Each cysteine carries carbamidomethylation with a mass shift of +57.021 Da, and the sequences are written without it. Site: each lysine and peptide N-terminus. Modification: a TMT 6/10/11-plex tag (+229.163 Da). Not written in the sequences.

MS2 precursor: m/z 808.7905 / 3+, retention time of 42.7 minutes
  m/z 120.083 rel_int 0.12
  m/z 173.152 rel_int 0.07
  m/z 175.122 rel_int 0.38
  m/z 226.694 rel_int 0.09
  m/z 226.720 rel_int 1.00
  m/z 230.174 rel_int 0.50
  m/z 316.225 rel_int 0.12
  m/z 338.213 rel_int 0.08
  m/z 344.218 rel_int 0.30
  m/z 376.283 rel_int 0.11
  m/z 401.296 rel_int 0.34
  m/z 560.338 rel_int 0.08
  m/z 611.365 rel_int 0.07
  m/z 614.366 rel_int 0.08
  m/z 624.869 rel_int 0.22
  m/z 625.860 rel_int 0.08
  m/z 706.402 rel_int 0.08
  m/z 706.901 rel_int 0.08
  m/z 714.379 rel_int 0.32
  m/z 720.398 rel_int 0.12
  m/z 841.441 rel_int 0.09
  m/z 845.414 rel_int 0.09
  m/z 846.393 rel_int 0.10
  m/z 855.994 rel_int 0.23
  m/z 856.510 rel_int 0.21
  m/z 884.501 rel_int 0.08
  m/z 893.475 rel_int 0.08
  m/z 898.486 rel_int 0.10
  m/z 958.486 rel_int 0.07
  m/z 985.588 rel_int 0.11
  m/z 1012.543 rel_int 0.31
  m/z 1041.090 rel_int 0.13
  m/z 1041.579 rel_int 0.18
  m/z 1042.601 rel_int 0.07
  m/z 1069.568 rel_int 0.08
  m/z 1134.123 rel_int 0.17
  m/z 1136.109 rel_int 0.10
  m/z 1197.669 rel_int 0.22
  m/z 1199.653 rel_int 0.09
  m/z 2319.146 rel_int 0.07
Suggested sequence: NPSADMLLRPDELNLDLIR
Confidence: 0.99
Elemental formula: C102[13C]4H179N28[15N]O33S
Monoisotopic mass: 2423.3045 Da
Intensity explained: 57%
From protein: Probable fructokinase-1 (At2g31390, Q9SID0)
Protein positions: 114-132
Species: Arabidopsis thaliana
Stretches of unproven order: P2-D5, L8-R9, P10-D11, E12-L13, L15-D16
Ion assignments: {"230.17": "intact tag", "175.12": "y1", "401.30": "y3", "714.38": "b5", "1012.54": "b16^2+", "344.22": "b1", "855.99": "y14^2+", "1197.67": "y10", "856.51": "y14^2+ isotope", "1041.58": "y18^2+ isotope", "1041.09": "y18^2+", "316.23": "a1", "720.40": "b11^2+", "985.59": "y8", "898.49": "b14^2+", "845.41": "b6", "841.44": "b13^2+", "614.37": "b9^2+", "958.49": "b7"}

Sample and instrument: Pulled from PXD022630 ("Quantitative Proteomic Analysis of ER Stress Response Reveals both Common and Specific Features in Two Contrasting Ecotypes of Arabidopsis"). Source species: Arabidopsis thaliana. Conditions of this sample: material: whole seedlings. Protease: trypsin. Setup: Q Exactive, HCD.